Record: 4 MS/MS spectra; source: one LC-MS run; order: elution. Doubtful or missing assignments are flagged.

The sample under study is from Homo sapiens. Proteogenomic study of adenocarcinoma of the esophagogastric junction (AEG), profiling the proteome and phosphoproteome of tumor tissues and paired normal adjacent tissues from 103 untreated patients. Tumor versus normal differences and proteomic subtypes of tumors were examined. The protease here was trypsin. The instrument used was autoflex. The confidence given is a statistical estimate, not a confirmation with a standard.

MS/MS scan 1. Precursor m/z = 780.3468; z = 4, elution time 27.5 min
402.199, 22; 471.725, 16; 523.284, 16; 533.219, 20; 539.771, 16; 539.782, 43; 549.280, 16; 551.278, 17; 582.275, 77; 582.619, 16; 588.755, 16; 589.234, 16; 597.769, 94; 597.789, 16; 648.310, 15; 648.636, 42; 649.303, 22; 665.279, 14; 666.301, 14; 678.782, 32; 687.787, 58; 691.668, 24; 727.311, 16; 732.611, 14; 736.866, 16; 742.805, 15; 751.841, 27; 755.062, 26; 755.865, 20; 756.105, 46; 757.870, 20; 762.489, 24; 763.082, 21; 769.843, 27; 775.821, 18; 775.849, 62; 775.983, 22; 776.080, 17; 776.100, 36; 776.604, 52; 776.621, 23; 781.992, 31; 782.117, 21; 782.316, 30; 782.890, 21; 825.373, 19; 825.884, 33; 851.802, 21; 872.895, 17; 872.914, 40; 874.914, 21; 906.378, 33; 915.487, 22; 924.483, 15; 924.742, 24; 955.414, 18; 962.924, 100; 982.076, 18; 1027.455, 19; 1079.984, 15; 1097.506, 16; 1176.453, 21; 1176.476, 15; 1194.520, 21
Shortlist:
* NSQKHS(ph)PTSEPTPPGDALPPVSS(ph)PHTHR (prob. 0.40)
* NSQKHS(ph)PTSEPTPPGDALPPVSSPHT(ph)HR (prob. 0.20)
* NSQKHS(ph)PTSEPTPPGDALPPVS(ph)SPHTHR (prob. 0.10)
* NS(ph)QKHSPTSEPTPPGDALPPVSS(ph)PHTHR (prob. 0.05)
The fragments leave the site open.
Matched peaks for the first candidate:
402.199, 22 <y_7-H3PO4²⁺>; 471.725, 16 <?>; 523.284, 16 <?>; 533.219, 20 <?>; 539.771, 16 <?>; 539.782, 43 <?>; 549.280, 16 <?>; 551.278, 17 <int PPGDAL>; 582.275, 77 <y_16³⁺>; 582.619, 16 <?>; 588.755, 16 <?>; 589.234, 16 <?>; 597.769, 94 <y_10²⁺>; 597.789, 16 <?>; 648.310, 15 <y_18³⁺>; 648.636, 42 <?>; 649.303, 22 <?>; 665.279, 14 <?>; 666.301, 14 <?>; 678.782, 32 <b_12-H2O²⁺>; 687.787, 58 <b_12²⁺>; 691.668, 24 <?>; 727.311, 16 <b_13-H2O²⁺>; 732.611, 14 <?>; 736.866, 16 <?>; 742.805, 15 <?>; 751.841, 27 <y_27⁴⁺>; 755.062, 26 <?>; 755.865, 20 <prec-H3PO4⁴⁺>; 756.105, 46 <?>; 757.870, 20 <?>; 762.489, 24 <?>; 763.082, 21 <?>; 769.843, 27 <?>; 775.821, 18 <?>; 775.849, 62 <y_14²⁺>; 775.983, 22 <?>; 776.080, 17 <?>; 776.100, 36 <prec-NH3⁴⁺>; 776.604, 52 <?>; 776.621, 23 <?>; 781.992, 31 <?>; 782.117, 21 <?>; 782.316, 30 <?>; 782.890, 21 <?>; 825.373, 19 <?>; 825.884, 33 <?>; 851.802, 21 <?>; 872.895, 17 <?>; 872.914, 40 <y_16²⁺>; 874.914, 21 <?>; 906.378, 33 <b_17²⁺>; 915.487, 22 <?>; 924.483, 15 <?>; 924.742, 24 <?>; 955.414, 18 <?>; 962.924, 100 <b_18²⁺>; 982.076, 18 <b_27³⁺>; 1027.455, 19 <?>; 1079.984, 15 <y_20²⁺>; 1097.506, 16 <y_9>; 1176.453, 21 <?>; 1176.476, 15 <b_10>; 1194.520, 21 <y_10>

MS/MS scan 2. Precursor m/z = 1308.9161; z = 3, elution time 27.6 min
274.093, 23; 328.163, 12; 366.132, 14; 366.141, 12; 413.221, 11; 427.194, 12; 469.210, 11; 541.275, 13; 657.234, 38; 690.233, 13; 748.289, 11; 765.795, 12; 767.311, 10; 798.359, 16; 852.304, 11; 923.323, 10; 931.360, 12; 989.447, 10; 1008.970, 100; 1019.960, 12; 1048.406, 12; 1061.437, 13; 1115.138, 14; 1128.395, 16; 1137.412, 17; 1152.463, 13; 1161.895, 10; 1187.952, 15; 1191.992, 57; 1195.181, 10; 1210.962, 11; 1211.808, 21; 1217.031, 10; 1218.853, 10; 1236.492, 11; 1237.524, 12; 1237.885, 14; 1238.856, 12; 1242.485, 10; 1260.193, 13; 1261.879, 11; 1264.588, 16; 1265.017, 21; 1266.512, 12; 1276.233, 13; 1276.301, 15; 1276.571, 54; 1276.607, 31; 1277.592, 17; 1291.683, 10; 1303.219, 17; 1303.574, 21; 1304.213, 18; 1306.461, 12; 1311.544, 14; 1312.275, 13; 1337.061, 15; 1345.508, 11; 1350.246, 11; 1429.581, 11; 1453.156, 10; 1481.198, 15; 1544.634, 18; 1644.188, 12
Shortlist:
* AAAGAQASQAQLGEAAGPASETPAGTESPHSSAS(ph)PC(cam)QEHK (prob. 0.30)
* AAAGAQASQAQLGEAAGPASETPAGTES(ph)PHSSASPC(cam)QEHK (prob. 0.15)
* AAAGAQASQAQLGEAAGPASETPAGTESPHSS(ph)ASPC(cam)QEHK (prob. 0.05)
* AAAGAQASQAQLGEAAGPASETPAGTESPHS(ph)SASPC(cam)QEHK (prob. 0.05)
The fragments leave the site open.
Matched peaks for the first candidate:
274.093, 23 <?>; 328.163, 12 <?>; 366.132, 14 <?>; 366.141, 12 <?>; 413.221, 11 <y_3>; 427.194, 12 <?>; 469.210, 11 <?>; 541.275, 13 <b_7>; 657.234, 38 <?>; 690.233, 13 <?>; 748.289, 11 <?>; 765.795, 12 <?>; 767.311, 10 <?>; 798.359, 16 <y_6>; 852.304, 11 <?>; 923.323, 10 <?>; 931.360, 12 <?>; 989.447, 10 <?>; 1008.970, 100 <?>; 1019.960, 12 <?>; 1048.406, 12 <?>; 1061.437, 13 <?>; 1115.138, 14 <?>; 1128.395, 16 <?>; 1137.412, 17 <?>; 1152.463, 13 <y_21²⁺>; 1161.895, 10 <?>; 1187.952, 15 <?>; 1191.992, 57 <?>; 1195.181, 10 <?>; 1210.962, 11 <?>; 1211.808, 21 <?>; 1217.031, 10 <?>; 1218.853, 10 <?>; 1236.492, 11 <y_23²⁺>; 1237.524, 12 <?>; 1237.885, 14 <?>; 1238.856, 12 <?>; 1242.485, 10 <?>; 1260.193, 13 <?>; 1261.879, 11 <?>; 1264.588, 16 <?>; 1265.017, 21 <y_24²⁺>; 1266.512, 12 <?>; 1276.233, 13 <prec-H3PO4³⁺>; 1276.301, 15 <?>; 1276.571, 54 <prec-H3PO4³⁺ iso1>; 1276.607, 31 <?>; 1277.592, 17 <?>; 1291.683, 10 <?>; 1303.219, 17 <prec-NH3³⁺>; 1303.574, 21 <?>; 1304.213, 18 <?>; 1306.461, 12 <?>; 1311.544, 14 <?>; 1312.275, 13 <?>; 1337.061, 15 <?>; 1345.508, 11 <?>; 1350.246, 11 <?>; 1429.581, 11 <?>; 1453.156, 10 <?>; 1481.198, 15 <?>; 1544.634, 18 <?>; 1644.188, 12 <?>

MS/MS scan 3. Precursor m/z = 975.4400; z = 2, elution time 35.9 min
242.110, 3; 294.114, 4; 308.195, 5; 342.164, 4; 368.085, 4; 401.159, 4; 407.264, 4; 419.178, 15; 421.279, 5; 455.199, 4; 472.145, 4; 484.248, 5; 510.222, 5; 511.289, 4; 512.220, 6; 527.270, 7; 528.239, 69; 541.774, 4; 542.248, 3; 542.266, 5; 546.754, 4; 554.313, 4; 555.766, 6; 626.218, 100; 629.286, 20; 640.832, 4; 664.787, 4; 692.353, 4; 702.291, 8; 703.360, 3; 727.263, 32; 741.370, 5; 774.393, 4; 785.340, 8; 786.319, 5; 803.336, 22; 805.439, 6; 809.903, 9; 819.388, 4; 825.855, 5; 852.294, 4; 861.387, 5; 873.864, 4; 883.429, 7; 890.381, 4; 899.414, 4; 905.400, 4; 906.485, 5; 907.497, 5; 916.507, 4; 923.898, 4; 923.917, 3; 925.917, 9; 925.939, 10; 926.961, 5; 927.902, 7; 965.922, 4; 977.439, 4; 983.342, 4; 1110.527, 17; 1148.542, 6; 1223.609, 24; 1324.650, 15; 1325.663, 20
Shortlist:
* SGHHPGETPPLITPGS(ph)AQS (prob. 0.98)
Matched peaks:
242.110, 3 <?>; 294.114, 4 <?>; 308.195, 5 <int PPL>; 342.164, 4 <?>; 368.085, 4 <?>; 401.159, 4 <b_4-H2O>; 407.264, 4 <?>; 419.178, 15 <b_4>; 421.279, 5 <int PPLI>; 455.199, 4 <?>; 472.145, 4 <y_4>; 484.248, 5 <?>; 510.222, 5 <?>; 511.289, 4 <?>; 512.220, 6 <?>; 527.270, 7 <?>; 528.239, 69 <y_6-H3PO4>; 541.774, 4 <?>; 542.248, 3 <?>; 542.266, 5 <?>; 546.754, 4 <b_11-H2O²⁺>; 554.313, 4 <?>; 555.766, 6 <b_11²⁺>; 626.218, 100 <y_6>; 629.286, 20 <y_7-H3PO4>; 640.832, 4 <?>; 664.787, 4 <?>; 692.353, 4 <?>; 702.291, 8 <b_7>; 703.360, 3 <?>; 727.263, 32 <y_7>; 741.370, 5 <?>; 774.393, 4 <b_16-H3PO4²⁺>; 785.340, 8 <b_8-H2O>; 786.319, 5 <?>; 803.336, 22 <b_8>; 805.439, 6 <?>; 809.903, 9 <b_17-H3PO4²⁺>; 819.388, 4 <?>; 825.855, 5 <?>; 852.294, 4 <?>; 861.387, 5 <?>; 873.864, 4 <?>; 883.429, 7 <?>; 890.381, 4 <?>; 899.414, 4 <?>; 905.400, 4 <?>; 906.485, 5 <?>; 907.497, 5 <?>; 916.507, 4 <?>; 923.898, 4 <?>; 923.917, 3 <?>; 925.917, 9 <?>; 925.939, 10 <?>; 926.961, 5 <?>; 927.902, 7 <?>; 965.922, 4 <?>; 977.439, 4 <?>; 983.342, 4 <?>; 1110.527, 17 <b_11>; 1148.542, 6 <?>; 1223.609, 24 <b_12>; 1324.650, 15 <b_13>; 1325.663, 20 <b_13 iso1>

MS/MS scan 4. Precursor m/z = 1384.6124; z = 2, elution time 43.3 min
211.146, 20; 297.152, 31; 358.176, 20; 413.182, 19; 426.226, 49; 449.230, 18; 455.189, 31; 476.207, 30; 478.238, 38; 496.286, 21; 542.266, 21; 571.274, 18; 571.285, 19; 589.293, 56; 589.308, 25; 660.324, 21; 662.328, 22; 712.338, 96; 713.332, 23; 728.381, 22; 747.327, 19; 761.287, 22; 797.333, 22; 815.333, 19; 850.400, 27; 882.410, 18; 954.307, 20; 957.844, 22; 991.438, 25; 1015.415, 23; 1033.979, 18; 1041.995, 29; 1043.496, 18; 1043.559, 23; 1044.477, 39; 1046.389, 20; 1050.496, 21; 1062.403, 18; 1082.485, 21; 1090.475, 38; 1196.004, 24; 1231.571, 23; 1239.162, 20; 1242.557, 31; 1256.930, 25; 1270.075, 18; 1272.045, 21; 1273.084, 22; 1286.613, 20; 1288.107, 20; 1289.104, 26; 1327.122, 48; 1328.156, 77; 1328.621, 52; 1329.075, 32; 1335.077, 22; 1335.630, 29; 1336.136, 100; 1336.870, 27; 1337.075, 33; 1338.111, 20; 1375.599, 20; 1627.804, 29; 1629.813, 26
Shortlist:
* LPNTYPNSSSPGPGGLGGS(ph)VHYATMAR (prob. 0.35)
* LPNTYPNSSS(ph)PGPGGLGGSVHYATMAR (prob. 0.10)
* LPNTYPNSS(ph)SPGPGGLGGSVHYATMAR (prob. 0.05)
* LPNTYPNS(ph)SSPGPGGLGGSVHYATMAR (prob. 0.05)
The fragments leave the site open.
Matched peaks for the first candidate:
211.146, 20 <?>; 297.152, 31 <?>; 358.176, 20 <?>; 413.182, 19 <?>; 426.226, 49 <b_4>; 449.230, 18 <?>; 455.189, 31 <?>; 476.207, 30 <int PNTY>; 478.238, 38 <y_4>; 496.286, 21 <?>; 542.266, 21 <?>; 571.274, 18 <?>; 571.285, 19 <b_5-H2O>; 589.293, 56 <b_5>; 589.308, 25 <?>; 660.324, 21 <?>; 662.328, 22 <?>; 712.338, 96 <y_6>; 713.332, 23 <?>; 728.381, 22 <?>; 747.327, 19 <?>; 761.287, 22 <?>; 797.333, 22 <y_16-NH3²⁺>; 815.333, 19 <?>; 850.400, 27 <?>; 882.410, 18 <?>; 954.307, 20 <?>; 957.844, 22 <?>; 991.438, 25 <?>; 1015.415, 23 <?>; 1033.979, 18 <?>; 1041.995, 29 <?>; 1043.496, 18 <?>; 1043.559, 23 <?>; 1044.477, 39 <?>; 1046.389, 20 <?>; 1050.496, 21 <?>; 1062.403, 18 <?>; 1082.485, 21 <?>; 1090.475, 38 <y_22²⁺>; 1196.004, 24 <?>; 1231.571, 23 <?>; 1239.162, 20 <?>; 1242.557, 31 <?>; 1256.930, 25 <?>; 1270.075, 18 <?>; 1272.045, 21 <?>; 1273.084, 22 <?>; 1286.613, 20 <?>; 1288.107, 20 <?>; 1289.104, 26 <?>; 1327.122, 48 <?>; 1328.156, 77 <?>; 1328.621, 52 <?>; 1329.075, 32 <?>; 1335.077, 22 <?>; 1335.630, 29 <prec-H3PO4²⁺>; 1336.136, 100 <?>; 1336.870, 27 <?>; 1337.075, 33 <?>; 1338.111, 20 <?>; 1375.599, 20 <prec-H2O²⁺>; 1627.804, 29 <?>; 1629.813, 26 <?>